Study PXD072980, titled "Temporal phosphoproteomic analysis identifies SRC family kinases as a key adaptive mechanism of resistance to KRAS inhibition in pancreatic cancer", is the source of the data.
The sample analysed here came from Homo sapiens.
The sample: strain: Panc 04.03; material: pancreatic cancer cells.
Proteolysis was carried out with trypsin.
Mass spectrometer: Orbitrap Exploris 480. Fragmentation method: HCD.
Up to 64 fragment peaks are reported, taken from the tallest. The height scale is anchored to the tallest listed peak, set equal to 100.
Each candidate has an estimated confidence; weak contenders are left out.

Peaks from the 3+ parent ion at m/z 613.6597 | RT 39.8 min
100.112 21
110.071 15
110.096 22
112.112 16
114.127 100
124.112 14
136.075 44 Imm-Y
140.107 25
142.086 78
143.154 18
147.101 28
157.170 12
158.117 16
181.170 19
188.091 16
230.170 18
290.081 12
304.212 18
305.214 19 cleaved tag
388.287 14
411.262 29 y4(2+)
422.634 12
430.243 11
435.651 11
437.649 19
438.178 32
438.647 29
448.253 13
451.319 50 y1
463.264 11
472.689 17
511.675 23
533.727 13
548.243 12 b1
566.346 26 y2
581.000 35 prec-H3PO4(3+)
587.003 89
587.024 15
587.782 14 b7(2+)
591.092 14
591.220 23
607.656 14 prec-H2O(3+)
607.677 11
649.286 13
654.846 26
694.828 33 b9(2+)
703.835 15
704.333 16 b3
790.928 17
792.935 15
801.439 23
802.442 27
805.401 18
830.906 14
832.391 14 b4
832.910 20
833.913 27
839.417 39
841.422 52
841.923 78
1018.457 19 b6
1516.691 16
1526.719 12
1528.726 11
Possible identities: {"[TMTpro]-Y[Phospho]GVQADRVDK[TMTpro]": "confident, 99%"}
Chemical formula: C65[13C]14H130N17[15N]4O26P
Calculated mass: 1837.9585 Da
Matched intensity: 21%
Bond coverage: 7 of 9
Taxon: Homo sapiens
Order taken from the database: G2-V3, A5-D6